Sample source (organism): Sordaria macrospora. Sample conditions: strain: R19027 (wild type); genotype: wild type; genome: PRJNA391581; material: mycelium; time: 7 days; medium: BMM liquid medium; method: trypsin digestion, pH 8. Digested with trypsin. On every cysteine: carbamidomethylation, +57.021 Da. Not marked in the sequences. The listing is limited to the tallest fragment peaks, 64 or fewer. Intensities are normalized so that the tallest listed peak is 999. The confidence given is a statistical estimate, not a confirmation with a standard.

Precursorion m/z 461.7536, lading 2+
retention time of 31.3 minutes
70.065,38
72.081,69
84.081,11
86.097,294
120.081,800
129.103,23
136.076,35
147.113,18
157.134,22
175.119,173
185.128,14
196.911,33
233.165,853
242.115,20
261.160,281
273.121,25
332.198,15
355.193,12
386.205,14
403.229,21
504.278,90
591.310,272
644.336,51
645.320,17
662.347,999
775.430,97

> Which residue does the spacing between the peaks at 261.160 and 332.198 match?
A gap of 71.038 fits alanine (A), residue mass 71.037.

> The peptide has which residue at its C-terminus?
It is arginine (R).

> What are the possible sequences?
FLASTLDR, probability 99%

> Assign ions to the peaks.
662.35 (y6), 233.17 (a2), 120.08 (Imm-F), 86.10 (Imm-L/I), 261.16 (b2), 591.31 (y5), 175.12 (y1), 775.43 (y7), 504.28 (y4), 644.34 (y6-H2O), 273.12 (y2-NH3), 157.13 (internal LA-CO), 403.23 (y3), 645.32 (y6-NH3), 332.20 (b3), 185.13 (internal LA), 386.21 (y3-NH3)

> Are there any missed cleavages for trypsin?
No site was missed.

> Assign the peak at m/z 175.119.
The m/z 175.119 peak is y1, meaning the last residue (R), charge 1+.

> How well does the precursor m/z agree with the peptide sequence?
The expected m/z is 461.7533, making the error +0.7 ppm.